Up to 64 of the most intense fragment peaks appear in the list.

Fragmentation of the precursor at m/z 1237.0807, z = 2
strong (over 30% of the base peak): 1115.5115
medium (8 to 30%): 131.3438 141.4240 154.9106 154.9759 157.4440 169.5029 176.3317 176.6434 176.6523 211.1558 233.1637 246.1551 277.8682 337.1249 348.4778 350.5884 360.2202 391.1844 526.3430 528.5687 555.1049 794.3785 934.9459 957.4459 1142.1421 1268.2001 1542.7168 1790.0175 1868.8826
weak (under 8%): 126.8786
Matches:
* FLTDEPIDDQAISAYYEANAAR, possible, 60%
Precursor neutral mass: 2472.147 Da
Interpreted peaks:
233.1637: a2
246.1551: y2
794.3785: y7
957.4459: y8
1115.5115: y10
1542.7168: y14

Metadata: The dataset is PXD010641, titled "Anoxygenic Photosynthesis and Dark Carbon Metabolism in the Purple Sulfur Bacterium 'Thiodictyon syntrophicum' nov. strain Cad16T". The sample originates from Candidatus Thiodictyon syntrophicum str. Cad16. The sample: strain: Cad16T; genome: GCA_002813775.1; material: cells from in situ dialysis bag culture; medium: autotrophic Pfennig's medium II; setting: Lake Cadagno chemocline, in situ. Digestion protease: trypsin. Fragmentation: HCD; instrument: Q Exactive.